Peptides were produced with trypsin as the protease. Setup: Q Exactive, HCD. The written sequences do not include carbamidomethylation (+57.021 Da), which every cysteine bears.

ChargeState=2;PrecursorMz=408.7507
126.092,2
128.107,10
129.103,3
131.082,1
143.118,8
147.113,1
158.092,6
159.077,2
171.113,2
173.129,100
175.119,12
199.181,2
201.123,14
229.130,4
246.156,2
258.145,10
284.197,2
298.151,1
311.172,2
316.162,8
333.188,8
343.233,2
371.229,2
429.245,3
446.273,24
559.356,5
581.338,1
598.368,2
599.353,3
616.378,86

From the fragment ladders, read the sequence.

The precursor is at m/z 408.7507, its charge is 2+, and its neutral mass is 815.487 Da.

The y ladder begins at 19.018 (water plus a proton) and is read from the C-terminus:
y1 175.119: +156.101 = R
y2 246.156: +71.037 = A
y3 333.188: +87.032 = S
y4 446.273: +113.085 = L/I
y5 559.356: +113.083 = L/I
y6 616.378: +57.022 = G
End of the y ladder to MH+: 200.12 = a gap that could be L/I + S, or T + V

b series, read from the N-terminus, beginning at a proton (1.007):
b2 201.123: +200.116 = a gap that could be L/I + S, or T + V
b3 258.145: +57.022 = G
b4 371.229: +113.084 = L/I

Together the steps give [200.116]GLLSAR, with each open stretch written as its mass. Each L may be isoleucine.

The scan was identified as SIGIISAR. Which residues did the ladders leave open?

200.116 = SI (calculated 200.116)
The whole peptide comes to 815.487 Da, against 815.487 measured.

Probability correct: 99%
Fragment ions:
175.119	y1
246.156	y2
333.188	y3
446.273	y4
559.356	y5
616.378	y6
201.123	b2
258.145	b3
371.229	b4
158.092	y1-NH3
229.130	y2-NH3
316.162	y3-NH3
429.245	y4-NH3
598.368	y6-H2O
599.353	y6-NH3
173.129	a2
343.233	a4
131.082	int SA-CO
143.118	int IG-CO
159.077	int SA
171.113	int IG
284.197	int IGI